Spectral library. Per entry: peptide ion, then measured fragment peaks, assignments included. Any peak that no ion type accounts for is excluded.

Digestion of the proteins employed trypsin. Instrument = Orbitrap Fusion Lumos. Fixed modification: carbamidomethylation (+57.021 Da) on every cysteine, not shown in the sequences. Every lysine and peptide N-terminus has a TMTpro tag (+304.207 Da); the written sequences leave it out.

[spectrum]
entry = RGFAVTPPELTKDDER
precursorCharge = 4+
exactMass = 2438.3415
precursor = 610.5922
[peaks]
175.119 <22> <y1>
227.102 <5> <internal PE>
304.161 <100> <y2>
305.214 <8> <intact tag>
324.155 <5> <internal PPE>
368.725 <10> <b4²⁺>
419.188 <19> <y3>
459.778 <14> <b6-H2O²⁺>
468.783 <35> <b6²⁺>
501.937 <9> <y10³⁺>
517.310 <7> <b7²⁺>
590.829 <9> <y7²⁺>
630.357 <21> <b9²⁺>
703.876 <24> <y9²⁺>
712.736 <21> <b14³⁺>
752.402 <23> <y10²⁺>
802.927 <6> <y11²⁺>
807.517 <8> <a5>
818.487 <11> <b5-NH3>
835.511 <11> <b5>
908.566 <14> <a6>
918.548 <8> <b6-H2O>
919.539 <7> <b6-NH3>
936.558 <25> <b6>
1059.601 <26> <b14-H2O²⁺>
Confidence: 99%

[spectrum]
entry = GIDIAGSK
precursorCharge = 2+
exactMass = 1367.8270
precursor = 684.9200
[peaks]
305.214 <28> <intact tag>
362.236 <27> <b1>
447.325 <16> <a2>
451.319 <37> <y1>
475.319 <18> <b2>
538.351 <19> <y2>
590.346 <100> <b3>
595.374 <47> <y3>
666.411 <41> <y4>
703.431 <32> <b4>
774.468 <27> <b5>
779.493 <26> <y5>
831.492 <8> <b6>
894.517 <11> <y6>
918.524 <7> <b7>
Confidence: 95%